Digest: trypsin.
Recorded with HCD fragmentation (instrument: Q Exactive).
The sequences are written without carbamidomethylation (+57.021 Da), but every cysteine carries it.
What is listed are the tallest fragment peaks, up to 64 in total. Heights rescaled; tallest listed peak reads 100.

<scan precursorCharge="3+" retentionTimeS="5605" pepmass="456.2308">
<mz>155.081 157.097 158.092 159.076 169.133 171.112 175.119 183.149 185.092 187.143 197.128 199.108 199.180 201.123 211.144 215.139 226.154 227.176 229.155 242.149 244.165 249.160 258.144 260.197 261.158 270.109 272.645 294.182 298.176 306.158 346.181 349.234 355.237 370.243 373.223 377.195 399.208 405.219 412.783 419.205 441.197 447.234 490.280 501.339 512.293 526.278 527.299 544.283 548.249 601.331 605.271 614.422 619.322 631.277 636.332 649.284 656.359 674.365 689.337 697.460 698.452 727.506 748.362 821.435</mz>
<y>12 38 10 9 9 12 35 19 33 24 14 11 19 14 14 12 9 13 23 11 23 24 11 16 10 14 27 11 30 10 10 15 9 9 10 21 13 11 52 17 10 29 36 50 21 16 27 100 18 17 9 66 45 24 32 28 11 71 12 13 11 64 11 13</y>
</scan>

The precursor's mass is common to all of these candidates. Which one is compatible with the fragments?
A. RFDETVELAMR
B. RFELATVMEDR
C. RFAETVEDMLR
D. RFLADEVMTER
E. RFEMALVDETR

A, RFDETVELAMR. Matched fragment ions of the b and y series: 9 for A, 1 for B, 1 for C, 1 for D and 1 for E.

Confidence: 0.99
What each peak is: 175.119 y1 | 306.158 y2 | 377.195 y3 | 490.280 y4 | 619.322 y5 | 419.205 b3 | 548.249 b4 | 649.284 b5 | 748.362 b6 | 158.092 y1-NH3 | 631.277 b5-H2O